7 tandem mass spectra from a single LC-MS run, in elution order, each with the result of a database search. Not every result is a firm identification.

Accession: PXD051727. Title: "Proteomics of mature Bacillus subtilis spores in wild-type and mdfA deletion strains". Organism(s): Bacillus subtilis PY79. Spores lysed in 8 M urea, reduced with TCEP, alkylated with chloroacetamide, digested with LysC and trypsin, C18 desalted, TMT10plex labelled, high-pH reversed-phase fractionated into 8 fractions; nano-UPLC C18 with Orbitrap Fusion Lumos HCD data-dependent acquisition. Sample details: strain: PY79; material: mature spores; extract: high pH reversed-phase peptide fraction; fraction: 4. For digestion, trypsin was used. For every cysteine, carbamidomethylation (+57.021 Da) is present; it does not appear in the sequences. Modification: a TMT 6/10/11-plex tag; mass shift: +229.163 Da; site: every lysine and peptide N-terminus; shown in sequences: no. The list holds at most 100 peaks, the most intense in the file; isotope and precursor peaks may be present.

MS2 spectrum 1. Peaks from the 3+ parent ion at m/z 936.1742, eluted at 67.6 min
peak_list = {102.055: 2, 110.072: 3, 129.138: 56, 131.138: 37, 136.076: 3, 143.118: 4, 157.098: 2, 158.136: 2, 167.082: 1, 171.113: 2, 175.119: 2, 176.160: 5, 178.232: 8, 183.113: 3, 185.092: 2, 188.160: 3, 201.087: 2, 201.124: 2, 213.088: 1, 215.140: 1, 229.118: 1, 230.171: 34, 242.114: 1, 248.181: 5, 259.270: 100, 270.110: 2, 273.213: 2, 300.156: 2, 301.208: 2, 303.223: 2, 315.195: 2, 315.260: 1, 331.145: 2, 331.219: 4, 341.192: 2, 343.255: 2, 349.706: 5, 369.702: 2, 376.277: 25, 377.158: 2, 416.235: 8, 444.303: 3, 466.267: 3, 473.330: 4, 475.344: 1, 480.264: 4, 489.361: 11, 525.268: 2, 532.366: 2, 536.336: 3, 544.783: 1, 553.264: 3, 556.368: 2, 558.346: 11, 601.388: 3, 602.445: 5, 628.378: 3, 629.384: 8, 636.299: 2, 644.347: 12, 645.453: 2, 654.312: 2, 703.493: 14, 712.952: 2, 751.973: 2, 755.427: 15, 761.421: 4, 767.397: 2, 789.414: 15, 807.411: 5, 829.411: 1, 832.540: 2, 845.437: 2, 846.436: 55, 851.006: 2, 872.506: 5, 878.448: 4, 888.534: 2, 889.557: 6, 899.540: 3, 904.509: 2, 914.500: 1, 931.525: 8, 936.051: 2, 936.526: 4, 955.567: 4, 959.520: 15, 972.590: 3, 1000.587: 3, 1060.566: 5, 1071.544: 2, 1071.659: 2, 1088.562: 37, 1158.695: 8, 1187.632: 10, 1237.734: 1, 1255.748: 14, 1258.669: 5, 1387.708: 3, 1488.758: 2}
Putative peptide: ADIDYATSEADTTYGKLGVK at M+1
Estimated confidence: high
PTMs: only the fixed ones
Neutral mass: 2805.501 Da (M+1 peak)
Fragment matches: 129.138 tag reporter; 131.138 tag reporter; 230.171 whole tag; 376.277 y1; 644.347 b4; 416.235 b2; 807.411 b5; 878.448 b6; 136.076 Imm-Y; 532.366 y3; 273.213 a1; 102.055 Imm-E; 645.453 y4; 301.208 b1; 712.952 y9^2; 475.344 y2

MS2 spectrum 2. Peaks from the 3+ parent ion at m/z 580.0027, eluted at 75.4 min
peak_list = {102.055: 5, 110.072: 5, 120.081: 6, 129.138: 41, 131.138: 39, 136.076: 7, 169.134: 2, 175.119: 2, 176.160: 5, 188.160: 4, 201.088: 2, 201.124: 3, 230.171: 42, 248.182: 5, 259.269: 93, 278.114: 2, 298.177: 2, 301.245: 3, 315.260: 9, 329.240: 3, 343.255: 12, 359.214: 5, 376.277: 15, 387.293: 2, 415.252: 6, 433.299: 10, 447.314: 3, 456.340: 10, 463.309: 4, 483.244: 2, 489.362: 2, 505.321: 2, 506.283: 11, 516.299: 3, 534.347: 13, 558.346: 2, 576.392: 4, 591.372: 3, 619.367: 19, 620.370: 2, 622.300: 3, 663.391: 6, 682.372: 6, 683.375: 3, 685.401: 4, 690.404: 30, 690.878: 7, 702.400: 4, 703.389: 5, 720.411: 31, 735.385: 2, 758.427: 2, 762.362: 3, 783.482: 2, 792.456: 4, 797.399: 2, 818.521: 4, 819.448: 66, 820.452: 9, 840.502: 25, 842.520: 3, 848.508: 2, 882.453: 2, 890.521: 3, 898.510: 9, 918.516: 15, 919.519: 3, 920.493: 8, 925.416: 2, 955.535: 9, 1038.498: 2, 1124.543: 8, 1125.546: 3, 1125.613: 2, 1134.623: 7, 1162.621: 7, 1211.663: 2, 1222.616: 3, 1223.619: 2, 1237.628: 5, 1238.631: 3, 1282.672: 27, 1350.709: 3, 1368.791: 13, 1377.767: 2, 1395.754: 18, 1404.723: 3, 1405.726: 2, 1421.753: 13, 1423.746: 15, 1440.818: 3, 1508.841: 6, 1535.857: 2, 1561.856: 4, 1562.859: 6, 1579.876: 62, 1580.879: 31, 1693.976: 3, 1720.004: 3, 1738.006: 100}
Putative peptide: ILPTEDLEISK with a sodium ion in place of a proton (+21.982 Da) (unlocalised)
Estimated confidence: low
Neutral mass: 1736.986 Da
Fragment matches: 1738.006 parent; 230.171 whole tag; 129.138 tag reporter; 131.138 tag reporter; 1282.672 y9; 1395.754 y10; 376.277 y1; 343.255 b1; 456.340 b2; 315.260 a1; 955.535 y6; 920.493 b6; 1134.623 a8; 1162.621 b8; 102.055 Imm-E; 576.392 y3; 818.521 y5; 463.309 y2; 783.482 b5

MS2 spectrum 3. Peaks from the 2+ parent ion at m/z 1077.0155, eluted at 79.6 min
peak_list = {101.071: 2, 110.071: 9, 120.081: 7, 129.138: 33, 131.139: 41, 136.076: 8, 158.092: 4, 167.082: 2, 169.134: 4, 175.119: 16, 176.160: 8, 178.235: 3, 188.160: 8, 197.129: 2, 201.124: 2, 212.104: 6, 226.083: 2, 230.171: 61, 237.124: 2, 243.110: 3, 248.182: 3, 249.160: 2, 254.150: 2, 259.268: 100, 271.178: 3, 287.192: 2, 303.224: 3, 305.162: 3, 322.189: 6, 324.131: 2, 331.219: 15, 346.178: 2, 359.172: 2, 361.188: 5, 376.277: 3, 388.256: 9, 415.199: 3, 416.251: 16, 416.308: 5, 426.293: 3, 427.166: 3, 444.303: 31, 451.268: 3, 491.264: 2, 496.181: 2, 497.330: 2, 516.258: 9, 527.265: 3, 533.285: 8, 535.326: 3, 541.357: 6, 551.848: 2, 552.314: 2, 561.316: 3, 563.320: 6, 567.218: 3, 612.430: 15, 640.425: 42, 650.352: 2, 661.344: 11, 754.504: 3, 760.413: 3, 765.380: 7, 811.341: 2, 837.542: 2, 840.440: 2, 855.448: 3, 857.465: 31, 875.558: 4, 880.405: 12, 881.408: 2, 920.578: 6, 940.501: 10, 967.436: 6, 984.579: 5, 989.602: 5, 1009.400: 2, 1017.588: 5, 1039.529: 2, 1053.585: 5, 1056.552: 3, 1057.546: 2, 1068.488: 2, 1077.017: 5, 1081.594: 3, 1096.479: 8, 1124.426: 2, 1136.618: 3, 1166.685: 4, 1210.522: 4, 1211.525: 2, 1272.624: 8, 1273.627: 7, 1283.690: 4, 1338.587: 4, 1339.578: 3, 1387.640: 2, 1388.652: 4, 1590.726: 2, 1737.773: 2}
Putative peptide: WFSDDSENQYVTYLR at M+1
Estimated confidence: very high
PTMs: only the fixed ones
Neutral mass: 2152.016 Da (M+1 peak)
Fragment matches: 230.171 whole tag; 131.139 tag reporter; 129.138 tag reporter; 416.251 b1; 175.119 y1; 880.405 b5; 388.256 a1; 1096.479 b7; 136.076 Imm-Y; 1272.624 y10; 120.081 Imm-F; 765.380 b4; 1273.627 y10+i; 563.320 b2; 967.436 b6; 1210.522 b8; 1338.587 b9; 158.092 y1-NH3; 1056.552 y8; 271.178 y2-NH3; 451.268 y3; 535.326 a2; 1039.529 y8-NH3; 1057.546 y8+i; 881.408 b5+i; 650.352 b3; 1211.525 b8+i; 552.314 y4; 101.071 Imm-Q; 1068.488 a7

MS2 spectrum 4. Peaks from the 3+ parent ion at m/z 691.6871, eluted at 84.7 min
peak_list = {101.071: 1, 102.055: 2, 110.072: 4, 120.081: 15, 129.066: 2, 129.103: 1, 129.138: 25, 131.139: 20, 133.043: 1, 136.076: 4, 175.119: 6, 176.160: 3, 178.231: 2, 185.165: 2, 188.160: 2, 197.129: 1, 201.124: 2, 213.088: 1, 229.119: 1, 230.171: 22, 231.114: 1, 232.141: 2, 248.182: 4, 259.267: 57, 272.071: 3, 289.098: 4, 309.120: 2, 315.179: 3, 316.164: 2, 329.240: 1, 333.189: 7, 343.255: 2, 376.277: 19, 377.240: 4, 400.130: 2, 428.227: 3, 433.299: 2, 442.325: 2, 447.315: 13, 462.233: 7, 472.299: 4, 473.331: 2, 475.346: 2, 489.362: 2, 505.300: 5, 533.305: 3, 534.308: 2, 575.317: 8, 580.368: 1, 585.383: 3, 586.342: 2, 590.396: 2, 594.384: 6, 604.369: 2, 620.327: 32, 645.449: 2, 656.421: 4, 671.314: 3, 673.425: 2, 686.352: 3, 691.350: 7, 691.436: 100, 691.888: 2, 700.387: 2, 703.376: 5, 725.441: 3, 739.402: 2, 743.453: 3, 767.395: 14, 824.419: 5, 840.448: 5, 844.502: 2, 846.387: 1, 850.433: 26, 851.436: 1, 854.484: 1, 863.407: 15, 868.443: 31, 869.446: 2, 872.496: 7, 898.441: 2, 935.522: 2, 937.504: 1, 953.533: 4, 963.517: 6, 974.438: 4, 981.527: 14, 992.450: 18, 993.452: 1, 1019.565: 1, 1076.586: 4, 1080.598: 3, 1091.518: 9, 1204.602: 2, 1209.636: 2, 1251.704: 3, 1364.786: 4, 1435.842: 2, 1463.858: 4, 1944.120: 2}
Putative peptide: FQDFTLVECQLETGR at M+1
Estimated confidence: very high
PTMs: only the fixed ones
Neutral mass: 2072.039 Da (M+1 peak)
Fragment matches: 620.327 b3; 868.443 b5; 850.433 b5-H2O; 129.138 tag reporter; 230.171 whole tag; 131.139 tag reporter; 992.450 y8; 120.081 Imm-F; 863.407 y7; 981.527 b6; 767.395 b4; 1091.518 y9; 575.317 y5; 691.350 parent^3; 333.189 y3; 462.233 y4; 175.119 y1; 963.517 b6-H2O; 703.376 y6; 840.448 a5; 505.300 b2; 377.240 b1; 974.438 y8-H2O; 289.098 int. CQ; 953.533 a6; 315.179 y3-H2O; 686.352 y6-NH3; 1080.598 b7; 1204.602 y10; 232.141 y2; 869.446 b5+i; 102.055 Imm-E; 201.124 int. VE-CO; 739.402 a4; 316.164 y3-NH3; 1209.636 b8; 101.071 Imm-Q; 993.452 y8+i; 846.387 y7-NH3; 133.043 Imm-C(cam); 851.436 b5-H2O+i; 229.119 int. VE

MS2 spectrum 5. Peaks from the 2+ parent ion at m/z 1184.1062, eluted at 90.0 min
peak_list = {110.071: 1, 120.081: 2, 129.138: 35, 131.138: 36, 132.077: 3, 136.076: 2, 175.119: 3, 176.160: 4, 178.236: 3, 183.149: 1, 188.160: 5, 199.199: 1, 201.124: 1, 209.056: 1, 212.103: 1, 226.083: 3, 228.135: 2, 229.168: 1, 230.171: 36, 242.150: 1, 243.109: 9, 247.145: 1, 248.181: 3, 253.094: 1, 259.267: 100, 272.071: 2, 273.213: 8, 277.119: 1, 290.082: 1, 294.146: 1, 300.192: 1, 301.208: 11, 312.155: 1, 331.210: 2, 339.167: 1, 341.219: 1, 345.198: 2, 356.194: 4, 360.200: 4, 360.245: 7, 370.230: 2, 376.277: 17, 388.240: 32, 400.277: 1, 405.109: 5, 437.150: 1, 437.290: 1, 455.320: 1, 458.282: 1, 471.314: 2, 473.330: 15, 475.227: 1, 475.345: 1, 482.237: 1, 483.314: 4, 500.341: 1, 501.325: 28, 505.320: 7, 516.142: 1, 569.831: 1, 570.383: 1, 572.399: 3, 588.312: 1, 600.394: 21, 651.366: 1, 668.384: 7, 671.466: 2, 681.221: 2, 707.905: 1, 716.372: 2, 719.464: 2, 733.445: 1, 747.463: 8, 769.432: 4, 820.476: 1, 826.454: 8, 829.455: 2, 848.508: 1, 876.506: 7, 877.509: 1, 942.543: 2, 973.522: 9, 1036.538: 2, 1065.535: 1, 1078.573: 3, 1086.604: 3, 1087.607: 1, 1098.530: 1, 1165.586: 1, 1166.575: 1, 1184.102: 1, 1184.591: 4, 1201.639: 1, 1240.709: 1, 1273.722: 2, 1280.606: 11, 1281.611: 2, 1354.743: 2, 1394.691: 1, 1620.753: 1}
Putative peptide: ASIVFECEDIFGTYEK at M+1
Estimated confidence: very high
PTMs: only the fixed ones
Neutral mass: 2366.198 Da (M+1 peak)
Fragment matches: 131.138 tag reporter; 230.171 whole tag; 129.138 tag reporter; 388.240 b2; 501.325 b3; 600.394 b4; 376.277 y1; 473.330 a3; 1280.606 b9; 301.208 b1; 973.522 y6; 826.454 y5; 273.213 a1; 747.463 b5; 876.506 b6; 668.384 y3; 360.245 a2; 505.320 y2; 405.109 int. CED; 769.432 y4; 483.314 b3-H2O; 1086.604 y7; 572.399 a4; 370.230 b2-H2O; 120.081 Imm-F; 719.464 a5; 136.076 Imm-Y; 1281.611 b9+i; 1036.538 b7; 272.071 int. EC-H2O; 1087.607 y7+i; 1201.639 y8; 848.508 a6; 300.192 int. SIV; 201.124 int. SI; 290.082 int. EC; 1165.586 b8; 877.509 b6+i; 437.150 int. FEC; 277.119 int. FE; 247.145 int. VF

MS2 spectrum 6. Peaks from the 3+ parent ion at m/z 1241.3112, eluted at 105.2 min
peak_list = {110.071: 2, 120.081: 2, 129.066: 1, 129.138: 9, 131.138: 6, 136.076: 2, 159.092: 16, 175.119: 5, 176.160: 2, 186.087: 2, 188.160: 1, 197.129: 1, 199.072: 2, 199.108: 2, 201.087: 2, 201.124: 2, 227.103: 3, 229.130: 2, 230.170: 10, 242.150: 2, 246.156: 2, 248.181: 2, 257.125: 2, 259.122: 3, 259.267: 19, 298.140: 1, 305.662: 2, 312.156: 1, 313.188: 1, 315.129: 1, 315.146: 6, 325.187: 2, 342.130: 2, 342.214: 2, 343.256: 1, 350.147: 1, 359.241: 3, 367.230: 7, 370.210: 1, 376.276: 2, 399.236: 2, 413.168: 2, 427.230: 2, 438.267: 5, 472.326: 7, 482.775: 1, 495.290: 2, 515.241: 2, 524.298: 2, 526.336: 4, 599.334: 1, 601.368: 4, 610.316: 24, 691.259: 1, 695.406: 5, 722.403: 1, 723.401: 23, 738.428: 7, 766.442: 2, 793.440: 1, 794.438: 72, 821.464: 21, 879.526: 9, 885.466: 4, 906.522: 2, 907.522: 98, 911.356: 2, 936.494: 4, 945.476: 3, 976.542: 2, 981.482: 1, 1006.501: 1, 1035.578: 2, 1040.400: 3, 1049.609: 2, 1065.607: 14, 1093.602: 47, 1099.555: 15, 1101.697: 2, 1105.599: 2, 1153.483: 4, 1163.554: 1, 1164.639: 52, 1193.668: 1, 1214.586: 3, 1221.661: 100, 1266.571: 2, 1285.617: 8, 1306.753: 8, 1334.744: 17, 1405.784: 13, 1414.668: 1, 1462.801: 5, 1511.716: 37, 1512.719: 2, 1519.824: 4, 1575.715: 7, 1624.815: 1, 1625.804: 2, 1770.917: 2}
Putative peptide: HAGDIALWAGLAGGAESILIPEADYDM(ox)HEIIAR at M+1
Estimated confidence: very high
PTMs: oxidation on M27
Neutral mass: 3720.912 Da (M+1 peak)
Fragment matches: 1221.661 b10; 907.522 b7; 794.438 b6; 1164.639 b9; 1093.602 b8; 1511.716 y13-CH4SO; 610.316 b4; 723.401 b5; 821.464 y7-CH4SO; 1334.744 b11; 159.092 Imm-W; 1099.555 y9-CH4SO; 1065.607 a8; 1405.784 b12; 230.170 whole tag; 879.526 a7; 129.138 tag reporter; 1306.753 a11; 1285.617 y11-CH4SO; 367.230 b1; 738.428 y6; 1575.715 y13; 472.326 y4; 131.138 tag reporter; 315.146 int. WAG; 695.406 a5; 175.119 y1; 1462.801 b13; 438.267 b2; 936.494 y8-CH4SO; 601.368 y5; 885.466 y7; 1519.824 b14; 227.103 int. PE; 1214.586 y10-CH4SO; 359.241 y3; 229.130 y2-NH3; 766.442 a6; 246.156 y2; 199.108 int. PE-CO; 242.150 int. AGL; 186.087 int. AGG; 305.662 b4^2; 1512.719 y13-CH4SO+i; 413.168 int. PEAD; 201.087 int. AE; 136.076 Imm-Y; 110.071 Imm-H; 257.125 int. AGGA; 201.124 int. SI; 495.290 b3; 342.214 y3-NH3; 1193.668 a10; 298.140 int. PEA; 691.259 int. PEADYD; 313.188 int. AGLA; 129.066 int. AG; 1414.668 y12-CH4SO; 1163.554 y9; 315.129 int. GGAE

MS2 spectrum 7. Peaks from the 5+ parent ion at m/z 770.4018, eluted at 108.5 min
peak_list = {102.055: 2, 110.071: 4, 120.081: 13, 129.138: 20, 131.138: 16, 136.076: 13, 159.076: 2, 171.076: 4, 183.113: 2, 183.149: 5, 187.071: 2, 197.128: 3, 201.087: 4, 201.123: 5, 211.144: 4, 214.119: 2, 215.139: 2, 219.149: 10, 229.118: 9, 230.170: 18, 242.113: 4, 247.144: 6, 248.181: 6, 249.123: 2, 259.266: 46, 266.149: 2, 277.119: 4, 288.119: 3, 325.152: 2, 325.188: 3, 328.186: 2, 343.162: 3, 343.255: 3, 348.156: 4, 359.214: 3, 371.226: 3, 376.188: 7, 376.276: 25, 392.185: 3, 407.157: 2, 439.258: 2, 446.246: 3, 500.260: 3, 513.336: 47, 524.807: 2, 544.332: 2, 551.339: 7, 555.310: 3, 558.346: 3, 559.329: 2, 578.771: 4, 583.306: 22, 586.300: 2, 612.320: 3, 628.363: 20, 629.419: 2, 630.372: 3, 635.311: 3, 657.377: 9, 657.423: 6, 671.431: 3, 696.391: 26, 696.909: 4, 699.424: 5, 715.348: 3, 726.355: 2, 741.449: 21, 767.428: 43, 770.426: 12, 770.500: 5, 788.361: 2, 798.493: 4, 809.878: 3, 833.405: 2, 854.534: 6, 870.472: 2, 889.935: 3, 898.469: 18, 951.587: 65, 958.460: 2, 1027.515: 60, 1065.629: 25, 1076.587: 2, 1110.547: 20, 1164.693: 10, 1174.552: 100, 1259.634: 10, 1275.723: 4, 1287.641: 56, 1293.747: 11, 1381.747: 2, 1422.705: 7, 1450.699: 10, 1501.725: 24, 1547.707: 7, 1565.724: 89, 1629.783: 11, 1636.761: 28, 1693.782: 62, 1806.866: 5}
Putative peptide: ESHLAMEM(ox)LYDAGIITSAEFVEVNPILDHK at M+1
Estimated confidence: very high
PTMs: oxidation on M8
Neutral mass: 3846.973 Da (M+1 peak)
Fragment matches: 1174.552 b8; 1565.724 b11; 951.587 y6; 1693.782 b13; 1027.515 b7; 1287.641 b9; 513.336 y2; 767.428 b5; 1636.761 b12; 696.391 b4; 1065.629 y7; 376.276 y1; 1501.725 b11-CH4SO; 583.306 b3; 741.449 y4; 1110.547 b8-CH4SO; 628.363 y3; 129.138 tag reporter; 898.469 b6; 230.170 whole tag; 131.138 tag reporter; 136.076 Imm-Y; 120.081 Imm-F; 1629.783 b13-CH4SO; 1293.747 y9; 1450.699 b10; 1164.693 y8; 1259.634 a9; 219.149 int. FV-CO; 229.118 int. VE; 376.188 int. EFV; 1547.707 b11-H2O; 1422.705 a10; 854.534 y5; 247.144 int. FV; 1806.866 b14; 201.123 int. VE-CO; 183.149 int. PI-CO; 201.087 int. AE; 348.156 int. AEF; 277.119 int. EF; 1275.723 y9-H2O; 696.909 y10^2; 110.071 Imm-H; 578.771 b8-H2O^2; 211.144 int. PI; 288.119 int. SAE; 809.878 b12-H2O^2; 325.188 int. NPI; 197.128 int. IT-H2O; 371.226 y4^2; 446.246 b2; 359.214 b1; 635.311 b9-H2O^2; 392.185 int. LYD; 343.162 int. EVN; 555.310 a3; 325.152 int. EVN-H2O; 215.139 int. IT; 249.123 int. EF-CO; 159.076 int. SA; 102.055 Imm-E; 214.119 int. VN; 407.157 int. YDAG; 439.258 int. PILD; 524.807 y7-NH3^2; 328.186 int. VEV; 187.071 int. DA; 870.472 a6